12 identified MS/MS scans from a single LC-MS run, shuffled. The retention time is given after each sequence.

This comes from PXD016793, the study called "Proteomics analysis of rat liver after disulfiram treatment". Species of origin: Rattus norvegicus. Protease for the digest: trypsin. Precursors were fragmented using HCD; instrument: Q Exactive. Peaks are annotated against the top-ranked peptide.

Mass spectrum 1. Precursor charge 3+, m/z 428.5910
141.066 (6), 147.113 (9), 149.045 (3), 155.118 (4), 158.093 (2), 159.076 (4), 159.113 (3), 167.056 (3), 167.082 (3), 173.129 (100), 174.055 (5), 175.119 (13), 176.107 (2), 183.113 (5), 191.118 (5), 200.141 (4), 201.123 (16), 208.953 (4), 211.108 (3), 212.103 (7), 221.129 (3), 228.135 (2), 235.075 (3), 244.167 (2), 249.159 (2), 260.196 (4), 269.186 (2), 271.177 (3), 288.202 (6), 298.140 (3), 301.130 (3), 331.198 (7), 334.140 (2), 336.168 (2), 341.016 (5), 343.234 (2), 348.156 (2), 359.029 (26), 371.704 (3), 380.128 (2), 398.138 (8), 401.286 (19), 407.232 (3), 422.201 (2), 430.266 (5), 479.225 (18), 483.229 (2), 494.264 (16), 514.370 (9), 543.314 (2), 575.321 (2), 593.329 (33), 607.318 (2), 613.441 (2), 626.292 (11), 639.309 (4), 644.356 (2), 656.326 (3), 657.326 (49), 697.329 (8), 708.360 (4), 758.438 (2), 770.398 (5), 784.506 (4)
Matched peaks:
- y1 +R, 175.119
- y2 +L, 288.202
- y3 +L, 401.286
- y4 +I, 514.370
- y5 +V, 613.441
- y7 +GN, 784.506
- b2 +AK, 200.141
- b6 2+, 336.168
- b7 +V, 770.398
- y1-NH3, 158.093
- y2-NH3, 271.177
- b2-NH3, 183.113
- b4-NH3, 483.229
Peptide matches: {"AKYHGNVILLR": "very high"}
Elution time: 56.8 minutes

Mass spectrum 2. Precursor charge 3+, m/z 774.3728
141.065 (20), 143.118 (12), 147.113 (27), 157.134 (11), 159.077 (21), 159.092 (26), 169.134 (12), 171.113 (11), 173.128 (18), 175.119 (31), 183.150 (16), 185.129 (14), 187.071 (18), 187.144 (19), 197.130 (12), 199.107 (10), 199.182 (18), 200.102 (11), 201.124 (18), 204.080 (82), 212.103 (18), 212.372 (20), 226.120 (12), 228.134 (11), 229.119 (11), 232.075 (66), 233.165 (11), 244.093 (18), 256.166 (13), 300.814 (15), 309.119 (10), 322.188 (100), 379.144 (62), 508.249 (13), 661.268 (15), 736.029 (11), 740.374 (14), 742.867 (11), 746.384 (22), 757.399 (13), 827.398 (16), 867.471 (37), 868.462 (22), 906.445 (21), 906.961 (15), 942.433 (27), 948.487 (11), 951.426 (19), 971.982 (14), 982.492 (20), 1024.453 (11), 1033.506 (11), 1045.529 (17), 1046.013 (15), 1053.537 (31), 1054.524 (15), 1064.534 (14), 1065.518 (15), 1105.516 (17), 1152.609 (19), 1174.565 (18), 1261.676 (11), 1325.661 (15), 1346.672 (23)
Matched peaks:
- y1 +R, 175.119
- y2 +F, 322.188
- y4 +AD, 508.249
- y7 +FLV, 867.471
- y8 +D, 982.492
- y9 +A, 1053.537
- y10 +V, 1152.609
- y12 +GH, 1346.672
- y18 2+, 971.982
- y19 2+ +F, 1045.529
- b2 +C[Carbamidomethyl]A, 232.075
- b3 +F, 379.144
- a2, 204.080
Peptide matches: {"C[Carbamidomethyl]AFMGSLAHGHVADFLVADFR": "very high"}
Elution time: 129.9 minutes

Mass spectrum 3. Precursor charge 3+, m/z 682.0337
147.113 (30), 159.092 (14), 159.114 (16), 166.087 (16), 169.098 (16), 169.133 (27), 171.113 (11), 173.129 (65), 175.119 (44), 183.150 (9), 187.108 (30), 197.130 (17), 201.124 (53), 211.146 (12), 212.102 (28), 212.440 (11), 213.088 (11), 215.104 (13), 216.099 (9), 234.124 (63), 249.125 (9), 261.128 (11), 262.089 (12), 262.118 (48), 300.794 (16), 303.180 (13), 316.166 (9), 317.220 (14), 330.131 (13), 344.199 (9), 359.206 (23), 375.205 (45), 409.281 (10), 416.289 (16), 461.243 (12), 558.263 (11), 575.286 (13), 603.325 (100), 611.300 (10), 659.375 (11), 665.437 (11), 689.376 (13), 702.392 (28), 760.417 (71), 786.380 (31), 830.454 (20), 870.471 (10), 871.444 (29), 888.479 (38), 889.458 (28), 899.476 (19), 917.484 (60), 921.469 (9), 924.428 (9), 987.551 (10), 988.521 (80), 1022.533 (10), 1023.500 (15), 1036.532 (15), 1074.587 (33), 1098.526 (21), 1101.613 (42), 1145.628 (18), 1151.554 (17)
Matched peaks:
- y1 +K, 147.113
- y3 +GL, 317.220
- y3 2+, 159.114
- y4 +V, 416.289
- y6 +NE, 659.375
- y7 +T, 760.417
- y8 +Q, 888.479
- y9 +V, 987.551
- y10 +S, 1074.587
- y11 +A, 1145.628
- b2 +TV, 201.124
- b4 +LM[Oxidation], 461.243
- b5 +N, 575.286
- b7 +PN, 786.380
- b8 +I, 899.476
- y8-H2O, 870.471
- y8-NH3, 871.444
- b5-NH3, 558.263
- a2, 173.129
Peptide matches: {"TVLM[Oxidation]NPNIASVQTNEVGLK": "high"}
Elution time: 110.0 minutes

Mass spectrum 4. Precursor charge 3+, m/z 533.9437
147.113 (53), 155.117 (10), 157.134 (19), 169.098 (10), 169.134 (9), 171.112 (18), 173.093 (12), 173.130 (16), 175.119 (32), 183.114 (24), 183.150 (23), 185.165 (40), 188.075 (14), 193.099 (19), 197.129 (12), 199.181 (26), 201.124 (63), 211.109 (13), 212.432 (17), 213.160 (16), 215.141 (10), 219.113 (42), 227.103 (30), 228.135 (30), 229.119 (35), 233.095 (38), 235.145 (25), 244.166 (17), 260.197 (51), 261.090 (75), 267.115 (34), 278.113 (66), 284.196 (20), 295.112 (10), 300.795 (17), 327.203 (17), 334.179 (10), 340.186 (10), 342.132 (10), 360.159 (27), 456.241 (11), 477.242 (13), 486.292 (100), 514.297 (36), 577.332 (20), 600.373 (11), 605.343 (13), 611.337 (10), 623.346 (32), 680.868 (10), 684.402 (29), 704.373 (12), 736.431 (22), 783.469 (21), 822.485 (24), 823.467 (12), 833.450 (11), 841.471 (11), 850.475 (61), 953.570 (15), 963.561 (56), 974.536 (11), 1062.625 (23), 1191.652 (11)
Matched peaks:
- y1 +K, 147.113
- y2 +I, 260.197
- y4 +PE, 486.292
- y5 +H, 623.346
- y6 +L, 736.431
- y7 +N, 850.475
- y8 +I, 963.561
- y9 +V, 1062.625
- y10 +E, 1191.652
- b3 +GGY, 278.113
- y5-H2O, 605.343
- y7-NH3, 833.450
- internal VIN, 327.203
- internal PEI, 340.186
- internal MEV, 360.159
- internal EVIN, 456.241
- internal LHPE, 477.242
Peptide matches: {"GGYMEVINLHPEIK": "very high"}
Elution time: 105.0 minutes

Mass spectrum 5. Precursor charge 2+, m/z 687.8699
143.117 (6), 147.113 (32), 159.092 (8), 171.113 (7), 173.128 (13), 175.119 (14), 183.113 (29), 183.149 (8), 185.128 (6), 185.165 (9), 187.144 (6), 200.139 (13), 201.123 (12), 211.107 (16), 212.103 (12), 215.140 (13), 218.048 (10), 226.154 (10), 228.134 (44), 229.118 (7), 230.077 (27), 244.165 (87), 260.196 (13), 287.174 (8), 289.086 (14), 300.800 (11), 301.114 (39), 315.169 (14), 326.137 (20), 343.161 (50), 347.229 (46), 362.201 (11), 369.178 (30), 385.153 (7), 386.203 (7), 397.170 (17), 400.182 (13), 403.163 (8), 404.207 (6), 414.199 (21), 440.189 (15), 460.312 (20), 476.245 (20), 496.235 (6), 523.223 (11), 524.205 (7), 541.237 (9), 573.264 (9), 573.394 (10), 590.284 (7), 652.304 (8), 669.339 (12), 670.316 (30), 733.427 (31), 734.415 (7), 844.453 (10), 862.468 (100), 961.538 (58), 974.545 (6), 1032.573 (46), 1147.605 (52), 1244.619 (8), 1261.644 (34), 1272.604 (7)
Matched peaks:
- y1 +K, 147.113
- y2 +L, 260.196
- y3 +S, 347.229
- y4 +L, 460.312
- y5 +L, 573.394
- y6 +C[Carbamidomethyl], 733.427
- y7 +E, 862.468
- y8 +V, 961.538
- y9 +A, 1032.573
- y10 +D, 1147.605
- y11 +N, 1261.644
- b2 +IN, 228.134
- b3 +D, 343.161
- b4 +A, 414.199
- y7-H2O, 844.453
- y11-NH3, 1244.619
- b2-NH3, 211.107
- b3-NH3, 326.137
- b4-NH3, 397.170
- b5-NH3, 496.235
- a2, 200.139
- a3, 315.169
- a4, 386.203
- internal AV-CO, 143.117
- internal AV, 171.113
- internal LS-CO, 173.128
- internal LS-H2O, 183.113
- internal LS, 201.123
- internal VE, 229.118
- internal ND, 230.077
- internal NDA, 301.114
- internal EC[Carbamidomethyl]L-H2O, 385.153
- internal NDAV, 400.182
- internal EC[Carbamidomethyl]L, 403.163
Peptide matches: {"INDAVEC[Carbamidomethyl]LLSLK": "very high"}
Elution time: 124.8 minutes

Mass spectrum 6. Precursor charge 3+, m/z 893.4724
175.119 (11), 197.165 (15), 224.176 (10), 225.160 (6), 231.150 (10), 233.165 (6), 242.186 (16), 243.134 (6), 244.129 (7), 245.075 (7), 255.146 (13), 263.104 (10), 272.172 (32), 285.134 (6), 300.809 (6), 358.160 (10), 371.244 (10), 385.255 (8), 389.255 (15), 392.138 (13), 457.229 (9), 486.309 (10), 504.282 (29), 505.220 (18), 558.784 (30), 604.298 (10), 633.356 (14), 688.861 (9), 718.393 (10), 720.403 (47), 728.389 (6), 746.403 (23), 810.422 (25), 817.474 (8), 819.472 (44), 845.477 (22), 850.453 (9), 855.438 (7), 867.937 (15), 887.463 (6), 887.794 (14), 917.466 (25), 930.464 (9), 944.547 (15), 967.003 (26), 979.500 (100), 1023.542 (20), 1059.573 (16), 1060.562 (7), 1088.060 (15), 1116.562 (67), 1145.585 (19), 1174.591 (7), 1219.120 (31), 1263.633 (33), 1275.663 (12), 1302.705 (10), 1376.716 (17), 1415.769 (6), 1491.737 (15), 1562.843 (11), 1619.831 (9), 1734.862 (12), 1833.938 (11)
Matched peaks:
- y1 +R, 175.119
- y2 +P, 272.172
- y3 +I, 385.255
- y4 +T, 486.309
- y6 +SF, 720.403
- y7 +V, 819.472
- y8 +C[Carbamidomethyl], 979.500
- y9 +H, 1116.562
- y9 2+, 558.784
- y10 +F, 1263.633
- y11 +L, 1376.716
- y11 2+, 688.861
- y12 +D, 1491.737
- y13 +K, 1619.831
- y13 2+, 810.422
- y14 +D, 1734.862
- y14 2+, 867.937
- y15 +V, 1833.938
- y15 2+, 917.466
- y16 2+ +V, 967.003
- y18 2+ +EL, 1088.060
- y19 2+ +D, 1145.585
- y20 2+ +F, 1219.120
- y21 2+ +L, 1275.663
- b2 +KL, 242.186
- b3 +F, 389.255
- b4 +D, 504.282
- b6 +EL, 746.403
- b7 +V, 845.477
- b8 +V, 944.547
- b9 +D, 1059.573
- b11 +KD, 1302.705
- b12 +L, 1415.769
- b13 +F, 1562.843
- b14 2+ +H, 850.453
- b15 2+ +C[Carbamidomethyl], 930.464
- y2-NH3, 255.146
- b2-H2O, 224.176
- b2-NH3, 225.160
- b3-H2O, 371.244
- b4-NH3 2+, 244.129
- b6-H2O, 728.389
- prec-H2O 3+, 887.463
- prec-NH3 3+, 887.794
- internal EL, 243.134
- internal DE, 245.075
- internal FD, 263.104
- internal FH, 285.134
- internal DEL, 358.160
- internal DELV, 457.229
Peptide matches: {"KLFDELVVDKDLFHC[Carbamidomethyl]VSFTIPR": "very high"}
Elution time: 134.5 minutes

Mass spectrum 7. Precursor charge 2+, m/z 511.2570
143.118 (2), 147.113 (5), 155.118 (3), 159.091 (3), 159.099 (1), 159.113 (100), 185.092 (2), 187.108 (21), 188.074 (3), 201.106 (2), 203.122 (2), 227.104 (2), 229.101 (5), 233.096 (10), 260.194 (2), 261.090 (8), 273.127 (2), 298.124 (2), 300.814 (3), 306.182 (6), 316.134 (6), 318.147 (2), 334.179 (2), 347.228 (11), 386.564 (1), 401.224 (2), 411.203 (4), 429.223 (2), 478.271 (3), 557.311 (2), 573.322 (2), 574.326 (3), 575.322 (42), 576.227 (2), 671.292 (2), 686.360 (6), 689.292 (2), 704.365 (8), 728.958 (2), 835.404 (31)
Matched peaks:
- y1 +K, 147.113
- y2 +L, 260.194
- y3 +S, 347.228
- y4 +M, 478.271
- y5 +P, 575.322
- y6 +E, 704.365
- y7 +M, 835.404
- b2 +SV, 187.108
- b3 +M, 318.147
- y5-H2O, 557.311
- y6-H2O, 686.360
- a2, 159.113
- internal PM-CO, 201.106
- internal EP, 227.104
- internal PM, 229.101
- internal ME-CO, 233.096
- internal ME, 261.090
- internal PMS-H2O, 298.124
- internal PMS, 316.134
Peptide matches: {"SVMEPMSLK": "very high"}
Elution time: 75.8 minutes

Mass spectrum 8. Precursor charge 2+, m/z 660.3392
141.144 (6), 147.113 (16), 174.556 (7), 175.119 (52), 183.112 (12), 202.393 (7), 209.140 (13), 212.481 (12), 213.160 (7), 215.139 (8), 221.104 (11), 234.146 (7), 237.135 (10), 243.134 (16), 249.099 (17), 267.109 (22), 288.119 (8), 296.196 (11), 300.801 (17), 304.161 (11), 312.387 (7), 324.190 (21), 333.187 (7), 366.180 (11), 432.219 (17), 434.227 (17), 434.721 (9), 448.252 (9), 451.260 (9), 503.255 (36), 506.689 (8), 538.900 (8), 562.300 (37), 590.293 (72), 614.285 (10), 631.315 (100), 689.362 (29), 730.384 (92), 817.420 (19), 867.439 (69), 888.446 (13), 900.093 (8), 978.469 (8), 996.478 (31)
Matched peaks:
- y1 +R, 175.119
- y2 +E, 304.161
- y3 +Q, 432.219
- y4 +A, 503.255
- y5 +Q, 631.315
- y6 +V, 730.384
- y7 +H, 867.439
- y7 2+, 434.227
- y8 +E, 996.478
- b3 +[Gln->pyro-Glu]-QVI, 324.190
- b5 +EH, 590.293
- b6 +V, 689.362
- b7 +Q, 817.420
- b8 +A, 888.446
- y5-NH3, 614.285
- y8-H2O, 978.469
- a2, 183.112
- a3, 296.196
- a5, 562.300
- internal HV-CO, 209.140
- internal VI, 213.160
- internal IE-CO, 215.139
- internal HV, 237.135
- internal IE, 243.134
- internal EH-H2O, 249.099
- internal EH, 267.109
- internal EHV, 366.180
Peptide matches: {"[Gln->pyro-Glu]-QVIEHVQAQER": "very high"}
Elution time: 60.1 minutes

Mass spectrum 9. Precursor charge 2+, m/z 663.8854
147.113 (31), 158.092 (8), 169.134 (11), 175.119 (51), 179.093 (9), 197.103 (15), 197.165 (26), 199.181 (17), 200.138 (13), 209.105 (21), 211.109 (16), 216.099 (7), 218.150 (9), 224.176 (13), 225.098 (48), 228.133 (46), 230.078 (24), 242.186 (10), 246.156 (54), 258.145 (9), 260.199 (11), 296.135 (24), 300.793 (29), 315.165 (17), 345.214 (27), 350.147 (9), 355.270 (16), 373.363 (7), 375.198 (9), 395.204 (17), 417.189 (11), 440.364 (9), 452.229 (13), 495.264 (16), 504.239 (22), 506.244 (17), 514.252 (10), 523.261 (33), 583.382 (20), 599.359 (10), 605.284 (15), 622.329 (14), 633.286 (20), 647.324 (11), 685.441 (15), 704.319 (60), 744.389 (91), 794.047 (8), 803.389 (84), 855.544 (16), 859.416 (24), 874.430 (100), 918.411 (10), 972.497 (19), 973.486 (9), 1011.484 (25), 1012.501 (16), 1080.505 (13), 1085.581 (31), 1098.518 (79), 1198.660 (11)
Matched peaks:
- y1 +K, 147.113
- y3 +PT, 345.214
- y7, 744.389
- y8 +D, 859.416
- y9 +L, 972.497
- y10 +L, 1085.581
- y11 +L, 1198.660
- b2 +KL, 242.186
- b3 +L, 355.270
- b5 +LD, 583.382
- y6-H2O 2+, 315.165
- b2-H2O, 224.176
Peptide matches: {"KLLLDPSNTPTK": "very high"}
Elution time: 67.0 minutes

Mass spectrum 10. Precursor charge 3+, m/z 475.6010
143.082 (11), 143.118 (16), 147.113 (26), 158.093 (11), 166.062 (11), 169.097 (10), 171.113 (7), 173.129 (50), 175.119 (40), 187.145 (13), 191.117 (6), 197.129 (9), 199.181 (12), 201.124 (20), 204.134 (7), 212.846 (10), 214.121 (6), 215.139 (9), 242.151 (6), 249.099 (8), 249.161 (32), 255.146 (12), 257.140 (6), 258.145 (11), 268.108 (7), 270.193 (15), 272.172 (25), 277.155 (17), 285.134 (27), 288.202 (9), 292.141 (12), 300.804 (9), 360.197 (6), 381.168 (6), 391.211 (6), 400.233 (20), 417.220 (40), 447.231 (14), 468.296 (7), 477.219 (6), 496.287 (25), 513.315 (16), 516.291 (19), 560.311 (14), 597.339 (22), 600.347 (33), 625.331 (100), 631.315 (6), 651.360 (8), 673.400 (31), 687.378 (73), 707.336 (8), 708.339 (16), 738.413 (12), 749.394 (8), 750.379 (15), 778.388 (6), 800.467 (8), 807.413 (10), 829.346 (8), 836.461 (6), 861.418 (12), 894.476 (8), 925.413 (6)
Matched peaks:
- y1 +R, 175.119
- y2 +P, 272.172
- y3 +Q, 400.233
- y4 +I, 513.315
- y5 +S, 600.347
- y6 +S, 687.378
- y7 +I, 800.467
- b2 +RL, 270.193
- b4 +PE, 496.287
- b5 +E, 625.331
- b6 +I, 738.413
- y1-NH3, 158.093
- y2-NH3, 255.146
- b8-H2O, 894.476
- a4, 468.296
- a5, 597.339
Peptide matches: {"RLPEEISSIQPR": "very high"}
Elution time: 74.7 minutes

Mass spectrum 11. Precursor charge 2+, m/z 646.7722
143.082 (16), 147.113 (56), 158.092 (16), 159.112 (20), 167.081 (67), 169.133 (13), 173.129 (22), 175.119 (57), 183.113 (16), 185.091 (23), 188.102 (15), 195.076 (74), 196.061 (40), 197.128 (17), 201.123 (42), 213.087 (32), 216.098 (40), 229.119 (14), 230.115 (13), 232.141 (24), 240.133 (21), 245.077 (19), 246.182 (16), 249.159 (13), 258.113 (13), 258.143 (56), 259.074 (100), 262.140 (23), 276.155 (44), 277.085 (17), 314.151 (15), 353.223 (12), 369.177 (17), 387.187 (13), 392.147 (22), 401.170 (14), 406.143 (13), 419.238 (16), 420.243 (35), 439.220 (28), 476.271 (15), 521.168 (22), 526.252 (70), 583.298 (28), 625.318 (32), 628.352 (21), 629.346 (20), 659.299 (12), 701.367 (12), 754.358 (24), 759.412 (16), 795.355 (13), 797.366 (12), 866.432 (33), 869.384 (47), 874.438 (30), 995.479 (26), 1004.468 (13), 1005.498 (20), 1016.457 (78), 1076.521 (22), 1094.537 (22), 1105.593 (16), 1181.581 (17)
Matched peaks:
- y1 +K, 147.113
- y2 +E, 276.155
- y3 +Y, 439.220
- y4 +S, 526.252
- y5 +V, 625.318
- y6 +E, 754.358
- y7 +D, 869.384
- y8 +F, 1016.457
- b2 +EM[Oxidation], 277.085
- y2-H2O, 258.143
- y6-NH3 2+, 369.177
- b2-CH4SO, 213.087
- b2-H2O, 259.074
- b3-H2O, 406.143
- b4-H2O, 521.168
- internal FDE, 392.147
Peptide matches: {"EM[Oxidation]FDEVSYEK": "very high"}
Elution time: 61.5 minutes

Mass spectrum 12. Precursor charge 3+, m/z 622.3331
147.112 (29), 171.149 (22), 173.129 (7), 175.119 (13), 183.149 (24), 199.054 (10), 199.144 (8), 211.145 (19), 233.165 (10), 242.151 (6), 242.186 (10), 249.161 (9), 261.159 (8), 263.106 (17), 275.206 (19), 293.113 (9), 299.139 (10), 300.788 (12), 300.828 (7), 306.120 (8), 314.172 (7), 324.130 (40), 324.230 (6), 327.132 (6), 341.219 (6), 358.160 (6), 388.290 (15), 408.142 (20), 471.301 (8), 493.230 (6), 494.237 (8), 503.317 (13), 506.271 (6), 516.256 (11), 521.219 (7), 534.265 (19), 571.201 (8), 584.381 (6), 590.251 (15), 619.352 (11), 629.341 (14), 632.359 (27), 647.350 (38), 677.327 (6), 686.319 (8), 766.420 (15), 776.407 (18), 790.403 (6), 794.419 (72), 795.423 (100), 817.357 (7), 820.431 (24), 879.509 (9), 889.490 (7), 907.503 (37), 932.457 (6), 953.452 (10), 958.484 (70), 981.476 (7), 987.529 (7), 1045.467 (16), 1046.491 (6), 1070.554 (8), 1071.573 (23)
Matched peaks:
- y1 +K, 147.112
- y2 +K, 275.206
- y3 +L, 388.290
- y4 +D, 503.317
- y5 +E, 632.359
- y6 +Y, 795.423
- y7 +Y, 958.484
- y8 +L, 1071.573
- b3 +EGH, 324.130
- b5 +PI, 534.265
- b6 +L, 647.350
- b7 +F, 794.419
- b8 +L, 907.503
- b9 +Y, 1070.554
- b3-H2O, 306.120
- b5-H2O, 516.256
- b6-H2O, 629.341
- b7-H2O, 776.407
- b8-H2O, 889.490
- a5, 506.271
- a6, 619.352
- a7, 766.420
- a8, 879.509
- internal PI-CO, 183.149
- internal PI, 211.145
- internal LF-CO, 233.165
- internal LK, 242.186
- internal LF, 261.159
- internal YE, 293.113
- internal YY-CO, 299.139
- internal PIL, 324.230
- internal YY, 327.132
- internal EDL, 358.160
- internal YED, 408.142
- internal YEDL, 521.219
- internal YYED, 571.201
- internal PILFL, 584.381
Peptide matches: {"EGHPILFLYYEDLKK": "very high"}
Elution time: 112.6 minutes